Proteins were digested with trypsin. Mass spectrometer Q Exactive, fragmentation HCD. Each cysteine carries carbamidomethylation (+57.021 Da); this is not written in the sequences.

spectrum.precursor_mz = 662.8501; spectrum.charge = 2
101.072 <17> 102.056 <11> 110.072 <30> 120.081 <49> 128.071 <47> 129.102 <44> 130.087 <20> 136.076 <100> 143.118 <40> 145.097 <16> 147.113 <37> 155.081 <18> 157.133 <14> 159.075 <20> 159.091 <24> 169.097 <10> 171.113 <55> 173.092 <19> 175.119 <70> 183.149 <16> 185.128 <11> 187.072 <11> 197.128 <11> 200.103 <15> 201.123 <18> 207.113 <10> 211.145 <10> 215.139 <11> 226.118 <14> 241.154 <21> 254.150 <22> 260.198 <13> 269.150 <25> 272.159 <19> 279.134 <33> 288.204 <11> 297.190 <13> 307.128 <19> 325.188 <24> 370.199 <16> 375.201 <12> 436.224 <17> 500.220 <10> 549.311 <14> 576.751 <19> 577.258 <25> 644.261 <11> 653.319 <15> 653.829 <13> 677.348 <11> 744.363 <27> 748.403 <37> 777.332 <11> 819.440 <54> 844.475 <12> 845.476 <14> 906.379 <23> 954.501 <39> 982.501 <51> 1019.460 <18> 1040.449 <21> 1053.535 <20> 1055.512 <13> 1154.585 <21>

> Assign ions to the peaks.
147.113 [y1 +K] | 436.224 [y4 +GTM] | 549.311 [y5 +L] | 748.403 [y7 +AQ] | 819.440 [y8 +A] | 982.501 [y9 +Y] | 1053.535 [y10 +A] | 1154.585 [y11 +T] | 171.113 [b2 +VA] | 272.159 [b3 +T] | 129.102 [y1-H2O] | 130.087 [y1-NH3] | 254.150 [b3-H2O] | 325.188 [b4-H2O] | 143.118 [a2] | 101.072 [Q immonium] | 136.076 [Y immonium]

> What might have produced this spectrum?
VATAYAAQLGTMK, 0.99

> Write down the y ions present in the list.
y1, y4, y5, y7, y8, y9, y10 and y11.

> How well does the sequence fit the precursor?
That is an error of 0.0 ppm, since the calculated m/z is 662.8501.

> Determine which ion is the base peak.
The ion Y immonium accounts for m/z 136.076: the immonium ion of tyrosine.